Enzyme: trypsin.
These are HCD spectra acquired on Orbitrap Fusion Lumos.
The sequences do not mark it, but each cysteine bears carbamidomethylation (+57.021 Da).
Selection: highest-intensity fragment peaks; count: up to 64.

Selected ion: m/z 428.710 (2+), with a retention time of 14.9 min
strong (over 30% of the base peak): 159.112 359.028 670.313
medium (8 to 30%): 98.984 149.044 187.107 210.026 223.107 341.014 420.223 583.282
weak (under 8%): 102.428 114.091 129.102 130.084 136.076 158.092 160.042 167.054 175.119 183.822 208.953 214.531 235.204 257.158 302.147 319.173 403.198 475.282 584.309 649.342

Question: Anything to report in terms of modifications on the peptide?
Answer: None to report.

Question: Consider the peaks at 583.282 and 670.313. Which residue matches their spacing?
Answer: Gap: 87.031 | Match: serine (S) | Residue mass: 87.032

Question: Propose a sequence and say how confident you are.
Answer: SVSYTGSR
Match confidence: secure

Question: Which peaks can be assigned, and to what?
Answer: y1 (175.119) | y3 (319.173) | y4 (420.223) | y5 (583.282) | y6 (670.313) | b2 (187.107) | y1-NH3 (158.092) | y3-NH3 (302.147) | y4-NH3 (403.198) | a2 (159.112) | imm(Y) (136.076)

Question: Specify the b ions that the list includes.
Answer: b2.

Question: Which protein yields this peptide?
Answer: Alpha-2-macroglobulin (A2M, P01023), residues 1366 to 1373.

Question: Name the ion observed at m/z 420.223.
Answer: The peak at m/z 420.223 is the ion y4, which here means the last 4 residues (TGSR), charge 1+.

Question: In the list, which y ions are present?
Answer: y1, y3, y4, y5 and y6.